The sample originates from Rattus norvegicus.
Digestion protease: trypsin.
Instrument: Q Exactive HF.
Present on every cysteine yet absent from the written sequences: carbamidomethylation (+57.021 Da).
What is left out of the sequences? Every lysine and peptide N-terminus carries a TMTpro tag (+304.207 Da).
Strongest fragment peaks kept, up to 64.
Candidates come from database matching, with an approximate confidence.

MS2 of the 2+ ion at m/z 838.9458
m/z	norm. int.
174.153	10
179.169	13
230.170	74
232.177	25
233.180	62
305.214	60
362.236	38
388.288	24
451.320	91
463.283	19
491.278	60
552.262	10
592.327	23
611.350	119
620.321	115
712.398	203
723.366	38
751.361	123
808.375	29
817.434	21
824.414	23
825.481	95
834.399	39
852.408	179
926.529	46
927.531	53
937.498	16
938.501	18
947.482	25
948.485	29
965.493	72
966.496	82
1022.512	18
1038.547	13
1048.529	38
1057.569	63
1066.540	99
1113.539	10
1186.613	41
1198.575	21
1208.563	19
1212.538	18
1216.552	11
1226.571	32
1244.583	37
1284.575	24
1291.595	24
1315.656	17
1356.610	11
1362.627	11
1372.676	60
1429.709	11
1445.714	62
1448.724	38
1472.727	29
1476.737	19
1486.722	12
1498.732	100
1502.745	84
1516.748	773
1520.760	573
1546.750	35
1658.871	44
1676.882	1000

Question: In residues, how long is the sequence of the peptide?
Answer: 9 residues.

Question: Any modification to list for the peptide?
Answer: No, none to report.

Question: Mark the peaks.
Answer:
mz,ion
1676.88,precursor
712.40,y3
852.41,b5
751.36,b4
611.35,y2
620.32,b3
1066.54,b7
825.48,y4
451.32,y1
966.50,b6 13C
965.49,b6
1057.57,y6
491.28,b2
305.21,whole tag
927.53,y5 13C
926.53,y5
1186.61,y7
834.40,b5-H2O
723.37,a4
362.24,b1
1048.53,b7-H2O
1226.57,b8
948.49,b6-H2O 13C
947.48,b6-H2O
592.33,a3
824.41,a5
1198.58,a8
463.28,a2
1208.56,b8-H2O
938.50,a6 13C
1315.66,y8
937.50,a6
1038.55,a7

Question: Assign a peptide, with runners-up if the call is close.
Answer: GEEMTLTCK, probability 99%

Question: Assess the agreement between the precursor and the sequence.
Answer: The calculated m/z equals 838.9458; accordingly, the error equals 0.0 ppm.

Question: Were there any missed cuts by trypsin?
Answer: The peptide contains none.

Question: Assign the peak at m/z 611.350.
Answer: The signal at m/z 611.350 corresponds to y2, namely the last 2 residues (CK), charge 1+.

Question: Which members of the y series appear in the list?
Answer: y1, y2, y3, y4, y5, y6, y7 and y8.